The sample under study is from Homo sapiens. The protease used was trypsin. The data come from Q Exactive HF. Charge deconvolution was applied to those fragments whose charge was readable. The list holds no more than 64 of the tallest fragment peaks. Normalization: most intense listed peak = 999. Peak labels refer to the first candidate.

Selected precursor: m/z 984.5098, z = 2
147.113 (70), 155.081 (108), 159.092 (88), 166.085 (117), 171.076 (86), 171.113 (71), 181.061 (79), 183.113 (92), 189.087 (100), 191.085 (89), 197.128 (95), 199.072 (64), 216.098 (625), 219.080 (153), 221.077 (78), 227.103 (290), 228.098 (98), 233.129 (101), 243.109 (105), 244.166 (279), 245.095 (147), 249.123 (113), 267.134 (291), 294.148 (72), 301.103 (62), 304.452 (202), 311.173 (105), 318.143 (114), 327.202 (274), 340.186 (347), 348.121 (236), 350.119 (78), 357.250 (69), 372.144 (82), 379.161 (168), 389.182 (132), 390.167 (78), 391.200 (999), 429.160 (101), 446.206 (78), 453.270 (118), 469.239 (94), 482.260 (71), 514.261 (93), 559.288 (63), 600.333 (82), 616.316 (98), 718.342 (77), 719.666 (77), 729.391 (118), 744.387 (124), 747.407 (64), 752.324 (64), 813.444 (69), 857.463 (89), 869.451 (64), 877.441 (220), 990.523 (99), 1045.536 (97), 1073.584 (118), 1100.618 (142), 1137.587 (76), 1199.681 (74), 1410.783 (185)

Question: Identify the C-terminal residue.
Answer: Lysine (K).

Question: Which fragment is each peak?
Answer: 147.11 y1 | 199.07 b2-NH3 | 216.10 b2 | 294.15 y2 | 327.20 y3-CH4SO | 340.19 internal PEI | 379.16 b3 | 389.18 internal QYP | 390.17 internal YPE | 391.20 y3 | 453.27 internal PEII | 718.34 b6 | 813.44 y9-CH4SO | 877.44 y9 | 990.52 y10 | 1073.58 b9-H2O | 1137.59 y11

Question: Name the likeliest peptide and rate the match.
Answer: SQYPEIIFLGTGSAIPM[+15.9949]K
Certainty: 0.99
Competing matches: nothing close

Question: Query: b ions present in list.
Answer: b2, b3 and b6.

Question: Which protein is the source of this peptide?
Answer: Zinc phosphodiesterase ELAC protein 2 (ELAC2, Q9BQ52), residues 478 to 495.